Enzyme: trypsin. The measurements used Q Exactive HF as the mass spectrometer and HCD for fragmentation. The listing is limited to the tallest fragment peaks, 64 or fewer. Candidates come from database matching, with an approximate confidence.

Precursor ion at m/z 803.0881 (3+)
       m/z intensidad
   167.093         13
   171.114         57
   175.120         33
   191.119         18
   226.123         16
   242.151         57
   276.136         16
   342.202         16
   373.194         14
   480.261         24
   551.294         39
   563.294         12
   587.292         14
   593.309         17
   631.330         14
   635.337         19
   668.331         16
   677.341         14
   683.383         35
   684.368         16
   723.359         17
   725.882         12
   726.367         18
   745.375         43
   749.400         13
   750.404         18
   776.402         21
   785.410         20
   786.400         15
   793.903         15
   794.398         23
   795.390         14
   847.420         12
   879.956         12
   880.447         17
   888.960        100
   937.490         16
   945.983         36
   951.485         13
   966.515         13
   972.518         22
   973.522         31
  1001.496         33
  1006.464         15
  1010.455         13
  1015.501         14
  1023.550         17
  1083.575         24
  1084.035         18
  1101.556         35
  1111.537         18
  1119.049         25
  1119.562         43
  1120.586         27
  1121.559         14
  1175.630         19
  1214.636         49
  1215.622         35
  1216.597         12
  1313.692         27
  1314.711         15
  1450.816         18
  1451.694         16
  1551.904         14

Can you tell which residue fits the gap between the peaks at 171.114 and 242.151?
Taking the difference yields 71.037, in agreement with alanine (A), residue mass 71.037.

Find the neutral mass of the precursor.
2406.242 Da, found by subtracting 1.00728 from the m/z and multiplying the difference by 3.

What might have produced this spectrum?
AVAFQNPQTHVIENLH[Carbamidomethyl]AAAYR [very likely]

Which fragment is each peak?
171.114 b2, 175.120 y1, 242.151 b3, 276.136 internal FQ, 342.202 internal VIE, 373.194 y6^2, 480.261 y4, 551.294 y5, 563.294 internal PQTHV, 631.330 b6, 725.882 y12^2, 745.375 y6, 776.402 y13^2, 879.956 y15-H2O^2, 880.447 y15-NH3^2, 888.960 y15^2, 937.490 y16-NH3^2, 945.983 y16^2, 972.518 y8, 1001.496 y17-NH3^2, 1101.556 y9, 1119.049 y19^2, 1214.636 y10, 1313.692 y11